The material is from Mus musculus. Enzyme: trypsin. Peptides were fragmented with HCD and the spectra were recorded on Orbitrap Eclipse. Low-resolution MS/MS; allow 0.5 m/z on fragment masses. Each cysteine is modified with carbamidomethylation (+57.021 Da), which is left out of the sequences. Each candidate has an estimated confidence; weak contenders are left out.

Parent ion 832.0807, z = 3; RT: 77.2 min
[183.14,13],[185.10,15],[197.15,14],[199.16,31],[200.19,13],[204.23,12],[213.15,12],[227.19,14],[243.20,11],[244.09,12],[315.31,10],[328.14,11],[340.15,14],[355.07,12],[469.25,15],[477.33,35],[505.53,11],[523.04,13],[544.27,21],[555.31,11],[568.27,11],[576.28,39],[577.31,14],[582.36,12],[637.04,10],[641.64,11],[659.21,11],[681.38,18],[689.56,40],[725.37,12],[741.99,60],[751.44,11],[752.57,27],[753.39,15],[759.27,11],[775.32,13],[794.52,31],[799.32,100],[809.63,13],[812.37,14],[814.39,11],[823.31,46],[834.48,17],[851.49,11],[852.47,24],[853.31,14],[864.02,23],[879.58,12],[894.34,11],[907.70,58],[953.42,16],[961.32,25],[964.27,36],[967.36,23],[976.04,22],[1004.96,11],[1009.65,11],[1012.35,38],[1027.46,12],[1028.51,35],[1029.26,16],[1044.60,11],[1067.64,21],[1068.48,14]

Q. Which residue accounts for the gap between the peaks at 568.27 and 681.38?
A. With a residue mass of 113.08, leucine or isoleucine (L/I) matches the gap of 113.11.

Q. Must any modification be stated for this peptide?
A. No, there is none to report.

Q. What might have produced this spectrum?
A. VPLEELSEDPIVEHLGSSTEEGK (0.98)

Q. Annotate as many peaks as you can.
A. b2 197.15, y2 204.23, y3-18 315.31, y10^2 523.04, b5 568.27, y12^2 637.04, b6 681.38, y14^2 741.99, y8 or b14^2 794.52, y15^2 or y22^3 799.32, y16^2 864.02, b16^2 or b8-18 879.58, y17^2 or y9 907.70, y18^2 964.27, b9 1012.35, y19^2 1028.51, y10 1044.60